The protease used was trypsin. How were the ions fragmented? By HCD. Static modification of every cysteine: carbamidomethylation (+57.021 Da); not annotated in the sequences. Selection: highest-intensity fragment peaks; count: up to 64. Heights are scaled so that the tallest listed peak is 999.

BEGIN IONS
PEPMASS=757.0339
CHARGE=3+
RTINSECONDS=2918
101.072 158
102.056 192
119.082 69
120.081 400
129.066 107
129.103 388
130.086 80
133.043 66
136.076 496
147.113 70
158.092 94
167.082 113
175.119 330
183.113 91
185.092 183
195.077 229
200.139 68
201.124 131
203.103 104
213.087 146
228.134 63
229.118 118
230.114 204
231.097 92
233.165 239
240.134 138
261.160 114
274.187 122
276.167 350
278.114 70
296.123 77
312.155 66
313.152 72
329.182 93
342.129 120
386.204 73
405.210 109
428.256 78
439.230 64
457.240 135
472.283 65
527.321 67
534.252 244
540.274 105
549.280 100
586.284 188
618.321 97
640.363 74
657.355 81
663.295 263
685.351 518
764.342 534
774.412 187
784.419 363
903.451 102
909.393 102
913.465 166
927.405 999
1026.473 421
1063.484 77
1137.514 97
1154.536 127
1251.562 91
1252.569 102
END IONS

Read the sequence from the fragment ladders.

The precursor m/z of 757.0339 at charge 3+ translates to a neutral mass of 2268.080 Da.

Take water plus a proton (19.018) as the start and read the y series from the C-terminus:
y1 175.119: +156.101 = R
y2 276.167: +101.048 = T
y3 405.210: +129.043 = E
y4 534.252: +129.042 = E
y5 663.295: +129.043 = E
y6 764.342: +101.047 = T
y7 927.405: +163.063 = Y
y8 1026.473: +99.068 = V
y9 1154.536: +128.063 = Q
End of the y ladder to MH+: 1114.55 = a gap, not read here

Start at 1.007 (a proton) and follow the b series from the N-terminus:
b 129.066: +128.059 = a mass that would fit Q, or A + G
b 386.204: +257.138 = a mass that would fit E + K, or R + T
b 457.240: +71.036 = A
b 586.284: +129.044 = E
b 685.351: +99.067 = V
b 784.419: +99.068 = V
b 913.465: +129.046 = E

Given the precursor mass, the b ion at 913.465 and the y ion at 1154.536 break bonds that are 202.09 apart: a mass that would fit A + M, or T + T

From these steps alone: [128.059 Da][257.138 Da]AEVVE[202.09 Da]QVYTEEETR.

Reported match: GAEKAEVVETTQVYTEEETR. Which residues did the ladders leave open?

The gap of 128.059 is GA, calculated 128.059.
The gap of 257.138 is EK, calculated 257.138.
The gap of 202.09 is TT, calculated 202.095.
Peptide mass: 2268.076 Da (calculated).

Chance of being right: 99%
Matched peaks: a2 (101.072), E immonium (102.056), b2 (129.066), Y immonium (136.076), y1-NH3 (158.092), y1 (175.119), b4-NH3^2+ (185.092), int KA (200.139), int EV-CO (201.124), int TT (203.103), int ET-H2O (213.087), int QV (228.134), int EV (229.118), a3 (230.114), int ET (231.097), y2 (276.167), int AEK (329.182), b4 (386.204), y3 (405.210), b5-H2O (439.230), b5 (457.240), y4 (534.252), b11-H2O^2+ (549.280), b6 (586.284), a7 (657.355), y5 (663.295), b7 (685.351), y6 (764.342), b8 (784.419), y7-H2O (909.393), b9 (913.465), y7 (927.405), y8 (1026.473), y9-NH3 (1137.514), y9 (1154.536)